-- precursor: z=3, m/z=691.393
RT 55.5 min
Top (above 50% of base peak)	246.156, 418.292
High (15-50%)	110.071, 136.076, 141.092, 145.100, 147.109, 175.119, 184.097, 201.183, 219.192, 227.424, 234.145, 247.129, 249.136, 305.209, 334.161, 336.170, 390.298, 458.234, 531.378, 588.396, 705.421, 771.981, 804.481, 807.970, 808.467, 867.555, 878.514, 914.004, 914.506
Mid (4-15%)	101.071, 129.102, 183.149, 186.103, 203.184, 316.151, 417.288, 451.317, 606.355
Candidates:
* [iTRAQ8plex]-M[Carbamidomethyl]LVVLLQANRDPDAR | 40%
* something else | 60%
Precursor neutral mass: 2071.157 Da
Peak annotations: 101.071 [immonium Q], 175.119 [y1], 246.156 [y2], 305.209 [whole tag], 458.234 [y4], 606.355 [b2], 705.421 [b3], 804.481 [b4], 807.970 [b11++], 808.467 [b11++ isotope], 914.004 [b13++], 914.506 [b13++ isotope]

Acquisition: Sample from Capra hircus. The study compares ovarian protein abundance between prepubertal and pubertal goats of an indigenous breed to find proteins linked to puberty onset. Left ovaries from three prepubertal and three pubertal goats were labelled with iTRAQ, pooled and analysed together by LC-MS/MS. Conditions of this sample: strain: Anhui white goat; material: ovary; itraq mix: prepubertal and pubertal ovaries. Digestion: trypsin. Spectrometer: Q Exactive HF.